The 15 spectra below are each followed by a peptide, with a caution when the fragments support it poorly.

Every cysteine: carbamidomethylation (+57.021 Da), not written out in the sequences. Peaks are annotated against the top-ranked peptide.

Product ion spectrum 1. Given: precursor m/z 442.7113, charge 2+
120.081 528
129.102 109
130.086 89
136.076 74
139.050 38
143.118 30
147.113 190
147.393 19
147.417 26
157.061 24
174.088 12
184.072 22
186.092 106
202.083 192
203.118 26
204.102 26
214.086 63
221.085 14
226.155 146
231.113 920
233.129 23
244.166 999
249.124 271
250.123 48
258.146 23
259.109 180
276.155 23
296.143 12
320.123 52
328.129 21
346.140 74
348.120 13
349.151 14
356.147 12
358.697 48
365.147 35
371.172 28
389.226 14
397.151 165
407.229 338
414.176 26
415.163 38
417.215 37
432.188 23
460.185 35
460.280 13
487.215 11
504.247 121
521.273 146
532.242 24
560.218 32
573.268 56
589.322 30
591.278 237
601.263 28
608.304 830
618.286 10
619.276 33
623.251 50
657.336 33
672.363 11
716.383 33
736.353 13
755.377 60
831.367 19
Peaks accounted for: imm F at 120.081 | y1-H2O+ at 129.102 | y1-NH3+ at 130.086 | imm Y at 136.076 | y1+ at 147.113 | int SN-CO at 174.088 | int SN-H2O at 184.072 | int SN at 202.083 | y2-H2O+ at 226.155 | y2+ at 244.166 | a2+ at 249.124 | b2-H2O+ at 259.109 | y5-NH3++ at 296.143 | b3-H2O+ at 346.140 | int FSN at 349.151 | int SNY at 365.147 | y3+ at 407.229 | b4-H2O+ at 460.185 | y4-NH3+ at 504.247 | y4+ at 521.273 | y5-NH3+ at 591.278 | y5+ at 608.304 | b5-H2O+ at 623.251 | y6+ at 755.377
Candidate peptides:
1. EFSNYPK: 98%
Modifications: none; Elemental formula: C41H57N9O13; Precursor error: +0.5 ppm; Protein's organism: Trichoplusia ni; Observed mass: 883.408 Da

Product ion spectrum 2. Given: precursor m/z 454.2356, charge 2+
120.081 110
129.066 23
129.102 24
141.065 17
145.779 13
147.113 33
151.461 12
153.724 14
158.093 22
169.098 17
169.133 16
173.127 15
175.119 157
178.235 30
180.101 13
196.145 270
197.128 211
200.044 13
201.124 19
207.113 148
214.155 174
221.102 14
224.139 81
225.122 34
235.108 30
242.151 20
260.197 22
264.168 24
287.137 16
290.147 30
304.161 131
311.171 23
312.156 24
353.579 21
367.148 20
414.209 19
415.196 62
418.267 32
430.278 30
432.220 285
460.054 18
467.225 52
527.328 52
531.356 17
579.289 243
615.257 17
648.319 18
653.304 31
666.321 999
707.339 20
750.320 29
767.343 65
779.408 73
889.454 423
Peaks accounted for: imm F at 120.081 | y1-NH3+ at 158.093 | int LS-CO at 173.127 | y1+ at 175.119 | int LS at 201.124 | int SF-CO at 207.113 | a2+ at 214.155 | b2-H2O+ at 224.139 | b2-NH3+ at 225.122 | int SF at 235.108 | b2+ at 242.151 | y2-NH3+ at 287.137 | y4++ at 290.147 | y2+ at 304.161 | b3-H2O+ at 311.171 | b3-NH3+ at 312.156 | y3-H2O+ at 414.209 | y3-NH3+ at 415.196 | y3+ at 432.220 | y4+ at 579.289 | y5-H2O+ at 648.319 | y5+ at 666.321 | y6+ at 779.408
Candidate peptides:
1. QLSFQER: 98%
Modifications: none; Elemental formula: C39H62N12O13; Precursor error: +0.8 ppm; Observed mass: 906.457 Da

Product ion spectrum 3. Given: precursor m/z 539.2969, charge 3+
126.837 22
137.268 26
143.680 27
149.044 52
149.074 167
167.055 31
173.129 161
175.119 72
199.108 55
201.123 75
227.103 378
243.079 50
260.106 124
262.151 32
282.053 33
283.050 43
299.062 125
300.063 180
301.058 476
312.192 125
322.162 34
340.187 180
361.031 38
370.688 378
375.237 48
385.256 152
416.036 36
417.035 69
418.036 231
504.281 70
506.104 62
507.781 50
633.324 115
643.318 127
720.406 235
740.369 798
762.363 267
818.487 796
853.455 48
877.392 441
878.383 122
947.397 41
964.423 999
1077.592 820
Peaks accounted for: -
Candidate peptides: no reliable match
Observed mass: 1614.869 Da

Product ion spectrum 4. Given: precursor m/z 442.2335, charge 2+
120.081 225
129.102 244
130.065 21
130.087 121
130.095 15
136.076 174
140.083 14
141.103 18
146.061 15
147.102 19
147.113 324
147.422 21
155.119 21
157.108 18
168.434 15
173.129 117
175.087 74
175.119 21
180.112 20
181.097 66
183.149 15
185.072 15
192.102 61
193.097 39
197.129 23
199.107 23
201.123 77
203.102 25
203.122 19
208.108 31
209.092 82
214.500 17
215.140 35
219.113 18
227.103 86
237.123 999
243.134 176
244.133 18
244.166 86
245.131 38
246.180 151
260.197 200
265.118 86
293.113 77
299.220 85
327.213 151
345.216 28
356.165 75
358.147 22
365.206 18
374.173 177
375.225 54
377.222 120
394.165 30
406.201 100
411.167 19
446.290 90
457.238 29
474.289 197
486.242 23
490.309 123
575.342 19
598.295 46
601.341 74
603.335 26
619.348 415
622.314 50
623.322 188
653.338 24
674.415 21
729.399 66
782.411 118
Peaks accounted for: y1-H2O+ at 129.102 | y1-NH3+ at 130.087 | imm Y at 136.076 | y1+ at 147.113 | int EL-CO at 215.140 | a2+ at 237.123 | int EL at 243.134 | int LM at 245.131 | y2+ at 246.180 | b2+ at 265.118 | int YE at 293.113 | int ELM-H2O at 356.165 | int ELM at 374.173 | y3+ at 377.222 | b3+ at 394.165 | y4+ at 490.309 | y5-H2O+ at 601.341 | y5+ at 619.348 | y6+ at 782.411
Candidate peptides:
1. TYELMVK: 95%
Modifications: none; Elemental formula: C40H66N8O12S; Precursor error: +0.4 ppm; Protein's organism: Trichoplusia ni; Observed mass: 882.452 Da

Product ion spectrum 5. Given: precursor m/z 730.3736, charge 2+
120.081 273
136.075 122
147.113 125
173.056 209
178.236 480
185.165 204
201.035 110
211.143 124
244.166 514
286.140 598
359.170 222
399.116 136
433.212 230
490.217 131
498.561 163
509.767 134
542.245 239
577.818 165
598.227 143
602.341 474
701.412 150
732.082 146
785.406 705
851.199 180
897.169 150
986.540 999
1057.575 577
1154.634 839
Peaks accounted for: -
Candidate peptides: none found
Observed mass: 1458.733 Da

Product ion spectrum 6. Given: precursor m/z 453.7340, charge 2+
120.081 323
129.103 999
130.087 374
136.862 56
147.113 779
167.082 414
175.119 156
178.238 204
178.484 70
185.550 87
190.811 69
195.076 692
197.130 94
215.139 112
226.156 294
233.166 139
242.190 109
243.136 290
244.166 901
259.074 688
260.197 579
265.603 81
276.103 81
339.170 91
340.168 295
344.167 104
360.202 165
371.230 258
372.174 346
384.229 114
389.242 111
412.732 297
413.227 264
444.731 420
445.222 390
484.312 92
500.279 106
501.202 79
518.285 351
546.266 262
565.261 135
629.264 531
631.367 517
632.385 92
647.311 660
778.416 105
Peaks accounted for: y1-H2O+ at 129.103 | y1-NH3+ at 130.087 | y1+ at 147.113 | int LE-CO at 215.139 | y2-H2O+ at 242.190 | int LE at 243.136 | b2-NH3+ at 259.074 | y2+ at 260.197 | b2+ at 276.103 | y3-H2O+ at 371.230 | y3+ at 389.242 | p-H2O++ at 444.731 | p-NH3++ at 445.222 | y4-H2O+ at 500.279 | b4-NH3+ at 501.202 | y4+ at 518.285 | b5-H2O+ at 629.264 | y5+ at 631.367 | y6+ at 778.416
Candidate peptides:
1. QM[Oxidation]LEEIK: 98%
Modifications: oxidation on M2; Elemental formula: C38H67N9O14S; Precursor error: +0.7 ppm; Protein's organism: Trichoplusia ni; Observed mass: 905.453 Da

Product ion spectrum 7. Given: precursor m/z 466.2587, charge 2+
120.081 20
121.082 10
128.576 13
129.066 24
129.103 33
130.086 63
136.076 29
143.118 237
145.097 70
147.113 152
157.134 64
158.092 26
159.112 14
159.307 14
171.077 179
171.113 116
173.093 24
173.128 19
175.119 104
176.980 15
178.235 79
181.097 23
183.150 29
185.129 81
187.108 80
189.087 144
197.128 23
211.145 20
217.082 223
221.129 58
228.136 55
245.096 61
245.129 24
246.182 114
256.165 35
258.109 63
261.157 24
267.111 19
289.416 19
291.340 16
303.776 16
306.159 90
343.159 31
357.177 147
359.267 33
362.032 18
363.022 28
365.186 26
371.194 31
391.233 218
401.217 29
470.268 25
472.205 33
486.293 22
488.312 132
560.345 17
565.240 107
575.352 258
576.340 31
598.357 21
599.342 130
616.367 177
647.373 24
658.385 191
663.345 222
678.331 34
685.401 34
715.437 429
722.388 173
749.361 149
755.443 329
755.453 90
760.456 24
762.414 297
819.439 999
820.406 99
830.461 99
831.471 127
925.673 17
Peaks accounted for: y1-H2O+ at 129.103 | y1-NH3+ at 130.086 | y1+ at 147.113 | a2+ at 189.087 | b2+ at 217.082 | y2+ at 246.182 | int DVQ at 343.159 | int VQE at 357.177 | y3+ at 359.267 | int QEI at 371.194 | int DVQE at 472.205 | y4+ at 488.312 | y5-H2O+ at 598.357 | y5-NH3+ at 599.342 | y5+ at 616.367 | y6+ at 715.437 | y7+ at 830.461
Candidate peptides:
1. TDVQEIVK: 99%
Modifications: none; Elemental formula: C40H70N10O15; Precursor error: +0.7 ppm; Observed mass: 930.503 Da

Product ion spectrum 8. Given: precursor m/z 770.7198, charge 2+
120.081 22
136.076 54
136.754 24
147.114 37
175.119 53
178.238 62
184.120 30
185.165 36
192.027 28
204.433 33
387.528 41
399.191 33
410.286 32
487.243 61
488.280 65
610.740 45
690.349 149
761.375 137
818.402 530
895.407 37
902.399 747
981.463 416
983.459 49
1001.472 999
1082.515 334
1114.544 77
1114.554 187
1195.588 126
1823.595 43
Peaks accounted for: -
Candidate peptides: unknown
Observed mass: 1539.425 Da

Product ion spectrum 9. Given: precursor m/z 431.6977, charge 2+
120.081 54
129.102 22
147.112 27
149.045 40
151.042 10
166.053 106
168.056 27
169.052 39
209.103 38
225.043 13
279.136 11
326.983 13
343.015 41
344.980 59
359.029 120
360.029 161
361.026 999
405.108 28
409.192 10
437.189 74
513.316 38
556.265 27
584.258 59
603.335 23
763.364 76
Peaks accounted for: -
Candidate peptides: unidentified
Observed mass: 861.381 Da

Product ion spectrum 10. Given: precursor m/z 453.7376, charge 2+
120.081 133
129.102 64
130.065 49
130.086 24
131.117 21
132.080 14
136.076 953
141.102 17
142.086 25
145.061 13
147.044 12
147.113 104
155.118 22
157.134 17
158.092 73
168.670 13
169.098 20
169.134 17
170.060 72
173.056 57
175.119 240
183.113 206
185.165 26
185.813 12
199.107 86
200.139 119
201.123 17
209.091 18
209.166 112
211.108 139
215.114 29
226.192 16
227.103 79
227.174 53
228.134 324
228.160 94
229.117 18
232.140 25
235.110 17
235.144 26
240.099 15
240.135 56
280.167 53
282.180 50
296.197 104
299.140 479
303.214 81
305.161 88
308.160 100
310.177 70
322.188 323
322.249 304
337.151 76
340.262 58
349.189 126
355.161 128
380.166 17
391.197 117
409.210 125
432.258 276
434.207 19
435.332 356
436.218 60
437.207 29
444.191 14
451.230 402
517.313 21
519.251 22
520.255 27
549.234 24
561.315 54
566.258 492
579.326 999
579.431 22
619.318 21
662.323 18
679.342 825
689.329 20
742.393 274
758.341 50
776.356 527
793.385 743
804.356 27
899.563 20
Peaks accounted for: imm F at 120.081 | y1-NH3+ at 158.092 | y1+ at 175.119 | a2+ at 200.139 | int LD-CO at 201.123 | b2-NH3+ at 211.108 | b2+ at 228.134 | int LD at 229.117 | y2-NH3+ at 305.161 | y2+ at 322.188 | y3-NH3+ at 434.207 | y3+ at 451.230 | y4-NH3+ at 549.234 | y4+ at 566.258 | y5+ at 679.342 | y6-NH3+ at 776.356 | y6+ at 793.385
Candidate peptides:
1. LNLDEFR: 98%
Modifications: none; Elemental formula: C40H63N11O13; Precursor error: -0.0 ppm; Protein's organism: Trichoplusia ni; Observed mass: 905.461 Da

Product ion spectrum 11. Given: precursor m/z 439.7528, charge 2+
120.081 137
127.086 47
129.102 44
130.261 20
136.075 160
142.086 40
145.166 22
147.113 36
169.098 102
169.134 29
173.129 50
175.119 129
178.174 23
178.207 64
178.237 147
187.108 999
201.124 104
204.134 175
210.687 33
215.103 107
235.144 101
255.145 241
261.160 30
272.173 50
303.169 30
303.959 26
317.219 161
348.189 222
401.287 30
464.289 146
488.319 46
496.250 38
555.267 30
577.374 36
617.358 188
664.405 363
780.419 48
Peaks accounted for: imm F at 120.081 | y1-H2O+ at 129.102 | y1+ at 147.113 | int SL-CO at 173.129 | a2+ at 187.108 | int SL at 201.124 | y2+ at 204.134 | b2+ at 215.103 | int LF at 261.160 | y3+ at 317.219 | y4+ at 464.289 | y5+ at 577.374 | y6+ at 664.405
Candidate peptides:
1. DVSLFLGK: 95%
Modifications: none; Elemental formula: C41H67N9O12; Precursor error: +0.1 ppm; Protein's organism: Trichoplusia ni; Observed mass: 877.491 Da

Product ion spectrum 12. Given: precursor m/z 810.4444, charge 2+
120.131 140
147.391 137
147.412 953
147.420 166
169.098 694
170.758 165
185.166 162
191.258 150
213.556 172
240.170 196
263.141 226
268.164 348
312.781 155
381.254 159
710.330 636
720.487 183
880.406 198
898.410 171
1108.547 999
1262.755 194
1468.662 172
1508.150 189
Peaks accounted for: int PAV at 268.164 | b7+ at 710.330 | b9-H2O+ at 880.406 | b9+ at 898.410 | b11+ at 1108.547
Candidate peptides:
1. GAEHMALSTPLPAVLL: 60%
Observed mass: 1618.874 Da

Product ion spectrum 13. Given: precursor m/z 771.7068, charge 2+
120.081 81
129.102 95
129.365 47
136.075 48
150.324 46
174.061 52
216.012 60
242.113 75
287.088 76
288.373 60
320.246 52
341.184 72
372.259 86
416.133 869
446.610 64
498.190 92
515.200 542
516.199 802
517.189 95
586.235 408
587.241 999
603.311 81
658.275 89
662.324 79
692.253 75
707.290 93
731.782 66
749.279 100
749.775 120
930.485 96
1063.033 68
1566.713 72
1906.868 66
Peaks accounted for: -
Candidate peptides: unidentified
Observed mass: 1541.399 Da

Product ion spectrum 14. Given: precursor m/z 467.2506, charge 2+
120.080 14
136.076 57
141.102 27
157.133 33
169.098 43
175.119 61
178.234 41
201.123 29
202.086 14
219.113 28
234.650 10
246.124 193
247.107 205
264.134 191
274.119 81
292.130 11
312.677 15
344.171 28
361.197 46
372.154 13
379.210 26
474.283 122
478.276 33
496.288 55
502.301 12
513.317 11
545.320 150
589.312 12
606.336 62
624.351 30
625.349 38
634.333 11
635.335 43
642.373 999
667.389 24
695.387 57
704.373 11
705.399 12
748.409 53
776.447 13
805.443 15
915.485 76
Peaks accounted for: imm Y at 136.076 | int PA-CO at 141.102 | int PA at 169.098 | y1+ at 175.119 | a2+ at 264.134 | b2-H2O+ at 274.119 | b2+ at 292.130 | y2-NH3+ at 344.171 | y2+ at 361.197 | b3-NH3+ at 372.154 | y3+ at 474.283 | y4+ at 545.320 | y5-NH3+ at 625.349 | y5+ at 642.373 | y6+ at 805.443
Candidate peptides:
1. QYPALWR: 98%
Modifications: none; Elemental formula: C45H64N12O10; Precursor error: -0.2 ppm; Observed mass: 932.487 Da

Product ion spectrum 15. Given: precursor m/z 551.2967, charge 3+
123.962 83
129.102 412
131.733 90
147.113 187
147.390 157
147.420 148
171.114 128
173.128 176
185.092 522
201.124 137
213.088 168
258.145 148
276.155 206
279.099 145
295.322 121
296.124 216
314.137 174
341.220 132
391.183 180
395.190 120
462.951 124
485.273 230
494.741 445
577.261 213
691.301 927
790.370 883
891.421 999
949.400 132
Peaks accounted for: -
Candidate peptides: none found
Observed mass: 1650.868 Da

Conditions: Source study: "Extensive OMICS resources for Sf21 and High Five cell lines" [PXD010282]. Organisms in this study: Spodoptera frugiperda and Trichoplusia ni. The digestion used trypsin. Charge deconvolution was applied to those fragments whose charge was readable.